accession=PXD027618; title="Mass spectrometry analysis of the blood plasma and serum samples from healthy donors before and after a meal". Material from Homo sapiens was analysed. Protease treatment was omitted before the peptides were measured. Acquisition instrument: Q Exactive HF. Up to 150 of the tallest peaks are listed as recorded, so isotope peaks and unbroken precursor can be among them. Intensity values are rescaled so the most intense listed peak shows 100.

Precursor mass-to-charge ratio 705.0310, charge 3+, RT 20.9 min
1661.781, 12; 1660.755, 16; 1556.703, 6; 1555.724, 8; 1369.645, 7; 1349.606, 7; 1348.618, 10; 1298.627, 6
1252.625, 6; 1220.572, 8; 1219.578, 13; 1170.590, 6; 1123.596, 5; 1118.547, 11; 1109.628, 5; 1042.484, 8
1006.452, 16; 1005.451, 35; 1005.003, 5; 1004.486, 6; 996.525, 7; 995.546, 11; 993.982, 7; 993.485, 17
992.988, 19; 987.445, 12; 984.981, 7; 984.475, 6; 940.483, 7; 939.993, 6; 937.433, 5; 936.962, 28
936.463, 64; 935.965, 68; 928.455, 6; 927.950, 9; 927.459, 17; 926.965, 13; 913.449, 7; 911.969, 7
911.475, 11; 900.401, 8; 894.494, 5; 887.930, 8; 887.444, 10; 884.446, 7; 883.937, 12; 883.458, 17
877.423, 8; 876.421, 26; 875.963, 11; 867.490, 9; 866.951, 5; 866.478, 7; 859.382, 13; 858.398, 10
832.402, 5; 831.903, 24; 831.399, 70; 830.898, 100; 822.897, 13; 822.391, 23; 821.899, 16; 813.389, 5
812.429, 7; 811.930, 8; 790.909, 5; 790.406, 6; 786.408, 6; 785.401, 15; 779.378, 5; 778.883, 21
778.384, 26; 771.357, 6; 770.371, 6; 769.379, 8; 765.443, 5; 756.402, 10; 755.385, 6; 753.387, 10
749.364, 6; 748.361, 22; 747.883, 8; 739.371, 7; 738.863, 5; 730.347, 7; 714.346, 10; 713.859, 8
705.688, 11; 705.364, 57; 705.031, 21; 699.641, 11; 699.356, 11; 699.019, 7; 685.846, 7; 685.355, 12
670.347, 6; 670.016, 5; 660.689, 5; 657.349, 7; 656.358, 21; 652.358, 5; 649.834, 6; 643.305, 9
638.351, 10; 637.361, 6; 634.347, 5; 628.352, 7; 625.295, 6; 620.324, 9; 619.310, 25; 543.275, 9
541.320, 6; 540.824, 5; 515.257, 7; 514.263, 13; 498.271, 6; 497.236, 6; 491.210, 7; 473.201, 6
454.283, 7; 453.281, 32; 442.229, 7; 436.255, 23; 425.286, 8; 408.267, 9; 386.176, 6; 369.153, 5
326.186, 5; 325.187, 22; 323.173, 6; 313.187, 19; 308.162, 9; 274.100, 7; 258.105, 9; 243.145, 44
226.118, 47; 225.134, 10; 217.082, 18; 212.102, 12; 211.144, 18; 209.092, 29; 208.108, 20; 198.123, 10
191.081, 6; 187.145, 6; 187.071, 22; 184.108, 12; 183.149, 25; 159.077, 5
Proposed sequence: KNPLPSKETIEQEKQAGES
Probability: 99%
Alternatives: -
Calculated mass: 2112.0699 Da
Explained intensity: 70%
Cleavages seen: 17 of 18
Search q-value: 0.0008
Protein match: Thymosin beta-4 (TMSB4X, P62328)
Species: Homo sapiens
Order not fixed by the main ion series: P5-S6
Annotated peaks: 830.898 y(15) 2+, 831.399 y(15) 2+ iso1, 935.965 y(17) 2+, 936.463 y(17) 2+ iso1, 226.118 b(2)-NH3, 243.145 b(2), 1005.451 y(9), 453.281 b(4), 936.962 y(17) 2+ iso2, 876.421 y(8), 183.149 int PL-CO, 619.310 y(6), 831.903 y(15) 2+ iso2, 822.391 y(15)-NH3 2+, 436.255 b(4)-NH3, 325.187 int NPL, 748.361 y(7), 187.071 int GE, 705.031 parent 3+, 656.358 int PSKETI, 992.988 y(18) 2+, 313.187 int PSK, 211.144 int PL, 217.082 y(2)-H2O, 927.459 y(17)-NH3 2+, 993.485 y(18) 2+ iso1, 1660.755 y(15), 821.899 y(15)-H2O 2+, 1006.452 y(9) iso1, 926.965 y(17)-H2O 2+, 514.263 int QEKQ, 822.897 y(15)-NH3 2+ iso1, 1219.578 y(11), 859.382 y(8)-NH3, 184.108 int NP-CO, 212.102 int NP, 987.445 y(9)-H2O, 1661.781 y(15) iso1, 1118.547 y(10), 995.546 b(9), 875.963 b(15) 2+, 911.475 b(16) 2+, 699.356 parent-NH3 3+, 887.444 y(16) 2+, 225.134 b(2)-H2O, 1348.618 y(12), 858.398 y(8)-H2O, 543.275 int PSKET, 258.105 int EQ, 927.950 y(17)-NH3 2+ iso1, 620.324 b(6)-NH3, 1220.572 y(11) iso1, 877.423 y(8) iso1, 811.930 b(14) 2+, 747.883 b(13) 2+, 425.286 a(4), 491.210 y(5), 739.371 b(13)-NH3 2+, 442.229 int PSKE, 274.100 y(3)-H2O, 730.347 y(7)-H2O, 699.019 parent-H2O 3+, 911.969 b(16) 2+ iso1, 984.981 y(18)-NH3 2+ iso1, 1349.606 y(12) iso1, 812.429 b(14) 2+ iso1, 454.283 b(4) iso1, 993.982 y(18) 2+ iso2, 940.483 b(17) 2+ iso1, 473.201 y(5)-H2O, 323.173 b(3)-NH3, 984.475 y(18)-NH3 2+, 498.271 b(9) 2+, 1004.486 b(18) 2+, 928.455 y(17)-NH3 2+ iso2, 939.993 b(17) 2+, 749.364 y(7) iso1, 637.361 b(6), 765.443 b(7), 832.402 y(15) 2+ iso3, 1005.003 b(18) 2+ iso1, 894.494 b(8), 159.077 int GE-CO, 652.358 int PLPSKE, 866.951 b(15)-H2O 2+, 738.863 y(13) 2+, 326.186 int NPL iso1